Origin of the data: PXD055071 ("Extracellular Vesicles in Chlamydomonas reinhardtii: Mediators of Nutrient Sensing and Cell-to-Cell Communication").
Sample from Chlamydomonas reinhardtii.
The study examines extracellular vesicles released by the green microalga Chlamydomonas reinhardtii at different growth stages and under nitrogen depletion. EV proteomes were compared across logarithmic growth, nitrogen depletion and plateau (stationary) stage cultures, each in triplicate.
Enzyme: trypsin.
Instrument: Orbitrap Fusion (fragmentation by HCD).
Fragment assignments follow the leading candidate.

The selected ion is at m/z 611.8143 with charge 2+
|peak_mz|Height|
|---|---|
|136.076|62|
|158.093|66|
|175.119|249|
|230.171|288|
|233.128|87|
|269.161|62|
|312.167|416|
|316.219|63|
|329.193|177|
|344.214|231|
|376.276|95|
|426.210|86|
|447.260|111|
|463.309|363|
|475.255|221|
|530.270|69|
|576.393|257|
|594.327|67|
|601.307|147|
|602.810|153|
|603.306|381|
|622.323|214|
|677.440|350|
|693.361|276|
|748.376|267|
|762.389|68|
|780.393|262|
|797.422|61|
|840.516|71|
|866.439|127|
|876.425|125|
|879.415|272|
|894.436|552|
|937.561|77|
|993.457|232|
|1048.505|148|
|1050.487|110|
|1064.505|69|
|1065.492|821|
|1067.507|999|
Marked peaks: 175.119 y1 +R, 329.193 y3 +PG, 530.270 y5 +SN, 601.307 y6 +A, 748.376 y7 +F, 879.415 y8 +M, 344.214 b1 +(tmt)-N, 475.255 b2 +M, 622.323 b3 +F, 693.361 b4 +A, 780.393 b5 +S, 894.436 b6 +N, 1048.505 b8 +PG, 158.093 y1-NH3, 312.167 y3-NH3, 426.210 y4-NH3, 762.389 b5-H2O, 876.425 b6-H2O, 316.219 a1, 447.260 a2, 594.327 a3, 866.439 a6, 602.810 prec-H2O²⁺, 603.306 prec-NH3²⁺, 230.171 cleaved tag
Best candidate: (tmt)-NMFASNPGR
Conf.: very high
Also possible: nothing close
Modified residues: a TMT 6/10/11-plex tag on the N-terminus
Elemental formula: C49[13C]4H84N15[15N]O15S
Monoisotopic mass: 1221.6127 Da
Error: +1.1 ppm
Bond coverage: 7 of 8
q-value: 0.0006
From protein: Flagellar associated protein (CHLRE_02g081050v5, A0A2K3E0J7)
Protein positions: 432-440
Precursor neutral mass: 1221.614 Da
Order taken from the database: P7-G8